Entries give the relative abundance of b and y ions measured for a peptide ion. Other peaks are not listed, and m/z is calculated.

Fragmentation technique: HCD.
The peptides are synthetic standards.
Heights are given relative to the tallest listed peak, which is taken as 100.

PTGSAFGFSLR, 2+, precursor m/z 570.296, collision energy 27
- 175.119 (12.2) y1
- 199.108 (53.7) b2
- 288.203 (5.8) y2
- 375.235 (7.4) y3
- 414.198 (15.2) b5
- 579.325 (39.2) y5
- 726.393 (45.3) y6
- 797.430 (27.3) y7
- 884.462 (15.9) y8
- 941.484 (100.0) y9
- 1042.532 (71.2) y10

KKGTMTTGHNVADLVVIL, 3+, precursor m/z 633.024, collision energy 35
- 129.102 (67.3) b2(2+)
- 132.102 (32.1) y1
- 245.186 (31.0) y2
- 257.197 (7.5) b2
- 528.766 (7.6) b10(2+)
- 546.307 (3.5) b5
- 578.301 (14.2) b11(2+)
- 613.819 (11.5) b12(2+)
- 671.333 (78.8) b13(2+)
- 727.875 (100.0) b14(2+)
- 748.402 (3.1) b7
- 777.409 (71.9) b15(2+)
- 826.943 (20.1) b16(2+)

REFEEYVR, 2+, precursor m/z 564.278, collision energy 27
- 175.119 (100.0) y1
- 274.187 (3.3) y2
- 286.151 (10.7) b2
- 427.688 (4.3) b6(2+)
- 433.219 (3.1) b3
- 437.251 (33.0) y3
- 477.222 (2.5) b7(2+)
- 562.262 (33.2) b4
- 566.293 (28.2) y4
- 691.305 (57.9) b5
- 695.336 (5.6) y5
- 842.404 (21.1) y6
- 854.368 (46.2) b6
- 953.436 (68.8) b7
- 971.447 (34.5) y7

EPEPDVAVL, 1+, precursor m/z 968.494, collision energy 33
- 227.103 (100.0) b2
- 231.170 (12.8) y2
- 356.145 (19.5) b3
- 401.276 (3.2) y4
- 568.225 (12.0) b5
- 613.356 (39.7) y6
- 667.293 (32.3) b6
- 738.330 (43.1) b7
- 837.399 (11.7) b8

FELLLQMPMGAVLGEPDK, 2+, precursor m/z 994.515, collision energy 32
- 147.113 (4.5) y1
- 262.140 (4.3) y2
- 277.118 (100.0) b2
- 359.193 (38.1) y3
- 390.202 (93.8) b3
- 488.235 (2.6) y4
- 503.286 (32.0) b4
- 545.257 (23.2) y5
- 557.284 (3.1) y11(2+)
- 616.370 (7.8) b5
- 622.804 (1.0) y12(2+)
- 658.341 (27.4) y6
- 744.429 (6.0) b6
- 757.409 (10.5) y7
- 875.470 (4.5) b7
- 885.468 (11.4) y9
- 1016.508 (4.4) y10
- 1113.561 (92.7) y11
- 1244.601 (33.3) y12
- 1372.660 (17.6) y13
- 1485.744 (17.6) y14
- 1598.828 (4.2) y15
- 1711.912 (0.5) y16